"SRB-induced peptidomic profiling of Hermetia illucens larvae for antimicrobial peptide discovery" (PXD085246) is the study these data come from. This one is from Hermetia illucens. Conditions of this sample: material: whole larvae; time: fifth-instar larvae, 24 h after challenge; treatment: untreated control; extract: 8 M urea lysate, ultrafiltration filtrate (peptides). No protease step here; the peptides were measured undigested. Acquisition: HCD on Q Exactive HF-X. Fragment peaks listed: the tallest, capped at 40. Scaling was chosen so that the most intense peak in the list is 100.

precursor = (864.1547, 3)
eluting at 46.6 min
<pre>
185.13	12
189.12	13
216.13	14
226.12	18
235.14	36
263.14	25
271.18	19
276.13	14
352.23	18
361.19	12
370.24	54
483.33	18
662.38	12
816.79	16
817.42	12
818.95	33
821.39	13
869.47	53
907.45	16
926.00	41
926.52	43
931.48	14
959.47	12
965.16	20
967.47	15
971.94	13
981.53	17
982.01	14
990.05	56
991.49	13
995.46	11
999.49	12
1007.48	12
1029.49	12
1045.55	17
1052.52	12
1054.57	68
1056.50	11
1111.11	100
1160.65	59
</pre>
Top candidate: AAKVLEQLTGQQPVFSKARYTVR [0.90]
PTMs: none
Chemical formula: C116H192N34O33
Precursor error: +1.2 ppm
Protein match: Large ribosomal subunit protein uL5 (HERILL_LOCUS10811, A0A7R8YX78)
Protein positions: 49-71
Neutral mass: 2589.442 Da
Order taken from the database: Q7-L8, G10-Q12, P13-R23
Interpreted peaks: 662.38 (y11^2), 818.95 (y14^2), 869.47 (y15^2), 990.05 (y17^2), 1054.57 (y18^2), 1111.11 (y19^2), 1160.65 (y20^2), 816.79 (y21^3), 271.18 (b3), 370.24 (b4), 483.33 (b5), 981.53 (y17-NH3^2), 352.23 (b4-H2O), 216.13 (int(SK)), 226.12 (int(QP))